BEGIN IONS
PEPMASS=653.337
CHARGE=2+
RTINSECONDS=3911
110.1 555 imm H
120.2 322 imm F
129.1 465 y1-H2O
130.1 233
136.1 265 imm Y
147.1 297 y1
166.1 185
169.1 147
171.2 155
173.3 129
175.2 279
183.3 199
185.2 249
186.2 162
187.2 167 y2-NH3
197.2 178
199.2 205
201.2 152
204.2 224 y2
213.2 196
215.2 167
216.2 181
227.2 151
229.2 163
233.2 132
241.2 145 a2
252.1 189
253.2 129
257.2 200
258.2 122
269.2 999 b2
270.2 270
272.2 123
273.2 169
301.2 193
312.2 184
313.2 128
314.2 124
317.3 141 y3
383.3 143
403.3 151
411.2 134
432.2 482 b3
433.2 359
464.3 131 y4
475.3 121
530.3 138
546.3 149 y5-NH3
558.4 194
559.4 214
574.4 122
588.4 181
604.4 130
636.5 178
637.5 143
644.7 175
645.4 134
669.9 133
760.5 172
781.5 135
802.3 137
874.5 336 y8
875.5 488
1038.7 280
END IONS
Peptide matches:
  MHYPVDVFIGK	99%
Monoisotopic mass: 1304.6587 Da
Backbone bonds with an ion: 6 of 10
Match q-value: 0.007
Neutral mass: 1304.659 Da
Stretches of unproven order: M1-H2, P4-V7

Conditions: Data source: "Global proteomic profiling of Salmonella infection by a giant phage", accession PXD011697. Recorded for this sample: organism: Salmonella enterica serovar Typhimurium; material: cells; medium: M9CA medium with glucose. Digestion of the proteins employed trypsin. Mass spectrometer: Orbitrap Fusion Lumos. MS2 resolution: low (0.5 m/z tolerance).